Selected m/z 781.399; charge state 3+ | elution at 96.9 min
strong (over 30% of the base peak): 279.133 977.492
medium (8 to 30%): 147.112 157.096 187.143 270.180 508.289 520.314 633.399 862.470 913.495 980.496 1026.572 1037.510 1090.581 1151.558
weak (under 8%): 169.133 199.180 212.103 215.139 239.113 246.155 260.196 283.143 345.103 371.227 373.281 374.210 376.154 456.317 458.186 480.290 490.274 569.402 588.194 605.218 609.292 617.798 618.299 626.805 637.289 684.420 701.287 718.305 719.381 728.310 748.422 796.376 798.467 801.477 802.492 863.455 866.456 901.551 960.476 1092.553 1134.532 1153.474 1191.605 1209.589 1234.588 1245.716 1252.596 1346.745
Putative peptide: (carb)-IITHPNFNGNTLDNDIM(ox)LIK [fairly high, 85%]; else something unlisted [very low, 15%]
Cleavages seen: 18 of 19; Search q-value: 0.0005; Protein match: Trypsin (P00761); Protein positions: 78-97; Organism: Sus scrofa
Identified fragments:
ion	m/z
y8	977.492
y8-CH4SO	913.495
y3^2	187.143
b8	980.496
y1	147.112
b1	157.096
b4	508.289
b2	270.180
b10	1151.558
y7	862.470
b9	1037.510
y5	633.399
y4	520.314
y9	1090.581
b7	866.456
b11	1252.596
b11-NH3^2	618.299
int(DND)	345.103
y6	748.422
y4-CH4SO	456.317
y2	260.196
b11-H2O	1234.588
y3	373.281
y5-CH4SO	569.402
int(LDND)	458.186
b11^2	626.805
y7-CH4SO	798.467
b4-H2O	490.274
a4	480.290
b6	719.381
int(IT)	215.139
b3	371.227
int(IM(ox)L)	374.210
int(PN)	212.103
y8-NH3	960.476
int(TH)	239.113
b10-NH3	1134.532
b11-H2O^2	617.798
int(DIM(ox))	376.154

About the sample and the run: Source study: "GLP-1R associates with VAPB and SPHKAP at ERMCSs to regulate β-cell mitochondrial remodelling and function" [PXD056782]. Taxon: Rattus norvegicus. The sample: material: beta cell line (insulinoma cells); extract: anti-FLAG co-immunoprecipitate, on-bead tryptic digest. Digestion: trypsin. MS instrument: Q Exactive | fragmentation: HCD.